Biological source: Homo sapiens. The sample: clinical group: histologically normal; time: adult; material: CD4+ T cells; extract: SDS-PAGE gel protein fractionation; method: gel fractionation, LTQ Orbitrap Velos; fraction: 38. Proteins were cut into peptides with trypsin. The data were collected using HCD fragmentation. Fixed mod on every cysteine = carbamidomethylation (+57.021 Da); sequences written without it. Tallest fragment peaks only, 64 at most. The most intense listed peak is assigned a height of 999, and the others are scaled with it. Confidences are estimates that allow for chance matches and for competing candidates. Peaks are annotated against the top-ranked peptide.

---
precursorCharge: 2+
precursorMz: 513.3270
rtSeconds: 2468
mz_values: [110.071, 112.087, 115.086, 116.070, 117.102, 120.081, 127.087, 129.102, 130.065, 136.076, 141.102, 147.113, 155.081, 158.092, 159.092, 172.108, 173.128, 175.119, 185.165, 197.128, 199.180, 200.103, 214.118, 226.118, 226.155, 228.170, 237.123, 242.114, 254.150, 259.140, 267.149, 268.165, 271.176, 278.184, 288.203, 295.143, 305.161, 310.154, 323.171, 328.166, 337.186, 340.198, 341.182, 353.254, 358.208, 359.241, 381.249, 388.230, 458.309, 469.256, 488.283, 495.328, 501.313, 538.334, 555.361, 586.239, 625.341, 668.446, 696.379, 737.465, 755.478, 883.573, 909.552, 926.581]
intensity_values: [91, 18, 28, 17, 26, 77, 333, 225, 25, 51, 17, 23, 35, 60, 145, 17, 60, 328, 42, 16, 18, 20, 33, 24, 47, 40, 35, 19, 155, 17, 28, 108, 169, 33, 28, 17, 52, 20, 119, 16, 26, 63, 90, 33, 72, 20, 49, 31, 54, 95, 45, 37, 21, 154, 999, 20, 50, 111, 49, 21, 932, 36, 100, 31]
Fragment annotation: y1 +R = 175.119; y2 +L = 288.203; y4 +GL = 458.309; y5 +P = 555.361; y5^2 = 278.184; y6 +I = 668.446; y7 +S = 755.478; y8 +K = 883.573; b2 +[Carbamyl]-VK = 271.176; b3 +S = 358.208; y1-NH3 = 158.092; y5-NH3 = 538.334; y7-H2O = 737.465; b2-NH3 = 254.150; b3-H2O = 340.198; b3-NH3 = 341.182; a1 = 115.086; internal PG-CO = 127.087; internal PG = 155.081; internal IPG = 268.165; internal IPGL = 381.249; R-NH3 immonium = 112.087
Peptide call: [Carbamyl]-VKSIPGLLR
Match confidence: 99%
Chemical formula: C46H84N14O12
Calculated mass: 1024.6393 Da
Explained intensity: 67%
Protein match: Dedicator of cytokinesis protein 8 (DOCK8, Q8NF50)
Protein positions: 501-509
Observed mass: 1024.639 Da
Stretches of unproven order: G6-L7